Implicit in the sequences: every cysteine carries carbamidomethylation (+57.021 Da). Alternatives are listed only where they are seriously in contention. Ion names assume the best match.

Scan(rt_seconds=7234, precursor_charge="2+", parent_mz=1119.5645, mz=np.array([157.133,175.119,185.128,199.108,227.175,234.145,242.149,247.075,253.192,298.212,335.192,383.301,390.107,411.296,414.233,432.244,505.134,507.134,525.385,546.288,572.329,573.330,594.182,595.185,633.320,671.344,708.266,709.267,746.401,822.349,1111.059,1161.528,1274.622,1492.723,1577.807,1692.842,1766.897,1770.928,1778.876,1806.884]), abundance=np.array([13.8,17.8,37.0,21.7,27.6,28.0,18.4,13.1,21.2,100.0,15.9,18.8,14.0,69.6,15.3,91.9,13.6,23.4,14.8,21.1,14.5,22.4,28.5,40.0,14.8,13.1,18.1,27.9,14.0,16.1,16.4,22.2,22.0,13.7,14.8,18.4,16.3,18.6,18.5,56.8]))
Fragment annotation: 234.145 is y2 +SK, 335.192 is y3 +T, 432.244 is y4 +P, 546.288 is y5 +N, 633.320 is y6 +S, 746.401 is y7 +L, 247.075 is b2 +DM, 1161.528 is b10, 1274.622 is b11 +I, 1492.723 is b13 +FA, 1692.842 is b15 +LS, 1806.884 is b16 +N, 414.233 is y4-H2O, 1111.059 is precursor-NH3^2
Ranking:
  DMASFNERPIIFALSNPTSK [90%]
Formula: C99H156N26O31S
Error: -0.3 ppm
Share of listed intensity explained: 35%
Backbone bonds with an ion: 9 of 19
Neutral mass: 2237.114 Da
Order not fixed by the main ion series: D1-M2, A3-I10, F12-A13, S19-K20

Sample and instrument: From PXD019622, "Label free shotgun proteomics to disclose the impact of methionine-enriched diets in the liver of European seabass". The analysed material came from Dicentrarchus labrax. Sample conditions: material: liver; time: 85 days of feeding. Digest: trypsin. MS/MS acquired on Q Exactive.